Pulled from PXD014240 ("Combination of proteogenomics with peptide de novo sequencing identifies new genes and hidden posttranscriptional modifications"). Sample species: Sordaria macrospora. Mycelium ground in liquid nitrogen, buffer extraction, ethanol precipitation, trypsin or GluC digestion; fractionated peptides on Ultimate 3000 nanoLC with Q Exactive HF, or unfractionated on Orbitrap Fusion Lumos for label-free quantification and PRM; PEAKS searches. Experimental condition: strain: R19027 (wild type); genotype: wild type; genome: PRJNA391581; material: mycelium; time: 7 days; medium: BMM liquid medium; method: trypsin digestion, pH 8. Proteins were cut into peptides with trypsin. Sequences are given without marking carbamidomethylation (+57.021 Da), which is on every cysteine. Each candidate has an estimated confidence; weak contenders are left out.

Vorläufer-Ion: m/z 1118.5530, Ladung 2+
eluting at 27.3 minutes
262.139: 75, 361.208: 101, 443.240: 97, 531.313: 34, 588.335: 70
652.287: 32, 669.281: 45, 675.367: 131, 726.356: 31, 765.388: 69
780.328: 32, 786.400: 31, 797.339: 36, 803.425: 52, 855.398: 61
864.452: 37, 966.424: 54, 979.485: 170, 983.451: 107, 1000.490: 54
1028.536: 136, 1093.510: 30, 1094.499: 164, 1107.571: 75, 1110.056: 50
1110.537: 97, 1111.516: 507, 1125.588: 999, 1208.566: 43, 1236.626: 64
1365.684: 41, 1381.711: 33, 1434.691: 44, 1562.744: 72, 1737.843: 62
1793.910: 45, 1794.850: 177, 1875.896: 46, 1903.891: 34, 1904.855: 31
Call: KWQGPEEQQPPQQSGGIVDK
Certainty: very high, 99%
Modified residues: none | Chemical formula: C97H150N28O33 | Monoisotopic mass: 2235.0920 Da | Explained intensity: 72% | Backbone bonds with an ion: 12 of 19 | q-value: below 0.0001 | Protein: Uncharacterized protein (SMACR_02627, A0A8S9A701) | Residues: 33-52 | Taxon: Sordaria macrospora | Precursor neutral mass: 2235.091 Da | Order taken from the database: K1-Q3, G4-E6, P11-Q12, G16-I17, D19-K20
Identified fragments: {"y2+": 262.139, "y3+": 361.208, "b3+": 443.240, "y5+": 531.313, "y6+": 588.335, "y7+": 675.367, "b6+": 726.356, "y8-NH3+": 786.400, "y8+": 803.425, "b7+": 855.398, "b8-NH3+": 966.424, "b8+": 983.451, "y10+": 1028.536, "b9-H2O+": 1093.510, "b9-NH3+": 1094.499, "y11-H2O+": 1107.571, "b9+": 1111.516, "y11+": 1125.588, "b10+": 1208.566, "y12-NH3+": 1236.626, "y13+": 1381.711, "b17+": 1875.896}